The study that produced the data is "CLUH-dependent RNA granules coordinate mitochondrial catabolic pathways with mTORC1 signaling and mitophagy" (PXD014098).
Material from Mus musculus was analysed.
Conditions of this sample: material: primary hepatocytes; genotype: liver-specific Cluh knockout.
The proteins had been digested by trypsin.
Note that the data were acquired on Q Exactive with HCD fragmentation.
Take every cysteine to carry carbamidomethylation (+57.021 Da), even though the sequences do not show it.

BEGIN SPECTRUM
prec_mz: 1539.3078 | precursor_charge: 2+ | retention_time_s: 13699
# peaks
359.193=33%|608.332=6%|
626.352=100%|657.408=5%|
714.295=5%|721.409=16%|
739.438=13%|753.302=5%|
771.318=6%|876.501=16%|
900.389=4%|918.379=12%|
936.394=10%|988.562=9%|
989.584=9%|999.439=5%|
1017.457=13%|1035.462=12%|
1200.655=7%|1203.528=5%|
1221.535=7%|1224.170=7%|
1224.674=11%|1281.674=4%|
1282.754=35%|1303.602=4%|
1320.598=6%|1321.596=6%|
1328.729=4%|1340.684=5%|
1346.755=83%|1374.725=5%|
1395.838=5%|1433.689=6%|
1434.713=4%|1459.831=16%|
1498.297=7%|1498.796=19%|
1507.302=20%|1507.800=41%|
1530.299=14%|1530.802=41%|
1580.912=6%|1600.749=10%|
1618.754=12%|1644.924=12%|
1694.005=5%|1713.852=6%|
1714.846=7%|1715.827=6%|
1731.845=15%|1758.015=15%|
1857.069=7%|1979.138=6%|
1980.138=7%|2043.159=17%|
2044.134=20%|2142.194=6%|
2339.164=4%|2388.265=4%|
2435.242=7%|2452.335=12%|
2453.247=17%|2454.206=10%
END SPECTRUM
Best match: ESLGEDTGFVGEVLNAIPM(ox)LLHIPGLPDK
Confidence in the match: 0.90
Mods: oxidation on M19
Elemental formula: C138H221N33O44S
Calculated mass: 3076.5791 Da
Precursor mass error: +7.1 ppm
Bonds covered: 15 of 28
Protein match: Cytochrome P450 2D26 (Cyp2d26, Q8CIM7)
Protein's organism: Mus musculus
Observed mass: 3076.601 Da
Fragment assignments:
y3: 359.193
y6-H2O: 608.332
y6: 626.352
b7-H2O: 714.295
int. PM(ox)LLHI: 721.409
y7: 739.438
b8-H2O: 771.318
y8: 876.501
b9-H2O: 918.379
b9: 936.394
y9: 989.584
b10-H2O: 1017.457
b10: 1035.462
b12-H2O: 1203.528
b12: 1221.535
y23^2+: 1224.170
y23^2+ isotope: 1224.674
y24^2+: 1281.674
y12-CH4SO: 1282.754
b13: 1320.598
b13 isotope: 1321.596
y12-H2O: 1328.729
y12: 1346.755
y26^2+: 1374.725
y13-CH4SO: 1395.838
b14: 1433.689
y13: 1459.831
prec-CH4SO^2+: 1507.302
prec-CH4SO^2+ isotope: 1507.800
prec-H2O^2+: 1530.299
prec-NH3^2+: 1530.802
y15-CH4SO: 1580.912
b16-H2O: 1600.749
b16: 1618.754
y15: 1644.924
y16-CH4SO: 1694.005
b17-H2O: 1713.852
b17-NH3: 1714.846
b17: 1731.845
y16: 1758.015
y17: 1857.069
y19-CH4SO: 1979.138
y19-CH4SO isotope: 1980.138
y19: 2043.159
y20: 2142.194
b22: 2339.164
b23-CH4SO: 2388.265
b23-NH3: 2435.242